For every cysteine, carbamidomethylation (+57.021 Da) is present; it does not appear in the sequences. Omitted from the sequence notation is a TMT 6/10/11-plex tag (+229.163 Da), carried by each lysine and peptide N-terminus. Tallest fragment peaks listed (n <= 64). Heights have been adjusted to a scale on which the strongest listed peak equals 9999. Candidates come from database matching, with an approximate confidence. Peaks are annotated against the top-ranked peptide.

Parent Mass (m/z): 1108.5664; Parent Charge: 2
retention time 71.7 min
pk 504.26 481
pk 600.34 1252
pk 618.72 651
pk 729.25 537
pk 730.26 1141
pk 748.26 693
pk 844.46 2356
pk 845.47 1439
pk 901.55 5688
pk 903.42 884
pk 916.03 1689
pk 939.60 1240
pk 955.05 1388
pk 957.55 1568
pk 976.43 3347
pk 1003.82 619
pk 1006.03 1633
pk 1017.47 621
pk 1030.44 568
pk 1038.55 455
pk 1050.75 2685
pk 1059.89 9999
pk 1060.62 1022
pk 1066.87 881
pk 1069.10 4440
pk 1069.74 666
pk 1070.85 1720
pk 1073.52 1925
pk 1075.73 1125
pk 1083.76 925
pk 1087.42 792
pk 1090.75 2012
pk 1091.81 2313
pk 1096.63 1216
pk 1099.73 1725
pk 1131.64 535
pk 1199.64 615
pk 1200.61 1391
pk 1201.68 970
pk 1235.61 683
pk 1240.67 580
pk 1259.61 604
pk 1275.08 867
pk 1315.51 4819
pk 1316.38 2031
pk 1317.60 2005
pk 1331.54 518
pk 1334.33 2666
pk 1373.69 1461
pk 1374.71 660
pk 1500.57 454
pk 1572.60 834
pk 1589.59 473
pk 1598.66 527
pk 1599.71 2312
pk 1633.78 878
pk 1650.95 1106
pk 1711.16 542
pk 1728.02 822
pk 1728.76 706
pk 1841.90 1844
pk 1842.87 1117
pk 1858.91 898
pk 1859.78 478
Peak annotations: {"y2 +QK": 504.26, "y6": 901.55, "y8 +Y[Phospho]D": 1259.61, "y13": 1858.91, "b3 +QLE": 600.34, "b4 +E": 729.25, "b6 +DL": 957.55, "b7 +Y[Phospho]": 1200.61, "b8 +D": 1315.51, "b10 +GQ": 1500.57, "b11 +V": 1599.71, "y11-H2O": 1598.66, "y12-NH3": 1728.76, "y13-NH3": 1841.90, "b6-H2O": 939.60, "b5 or y5": 844.46, "p-H2O(2+)": 1099.73, "b7 13C": 1201.68, "b8 13C": 1316.38, "y13-NH3 13C": 1842.87, "y13 13C": 1859.78}
Peptide call: QLEEDLY[Phospho]DGQVLQK, 99%
Mods: phosphorylation on Y7
Elemental formula: C89[13C]8H157N20[15N]2O34P
Monoisotopic mass: 2215.1179 Da
Precursor error: +0.1 ppm
Bonds covered: 9 of 13
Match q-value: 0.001
From protein: Beta-parvin (PARVB, Q9HBI1)
Location: 110-123
Neutral mass: 2215.118 Da
Residues the ladder does not order: L2-E3, D5-L6, G9-Q10, Q13-K14

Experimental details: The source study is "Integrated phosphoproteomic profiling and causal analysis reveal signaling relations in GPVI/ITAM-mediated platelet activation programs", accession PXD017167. Source organism: Homo sapiens. Sample conditions: material: washed platelets; clinical group: healthy; extract: phosphotyrosine immunoaffinity enriched peptides. Digestion enzyme: trypsin. MS instrument: Orbitrap Fusion ETD | fragmentation: CID. The fragment scans are low resolution (about ±0.5 m/z).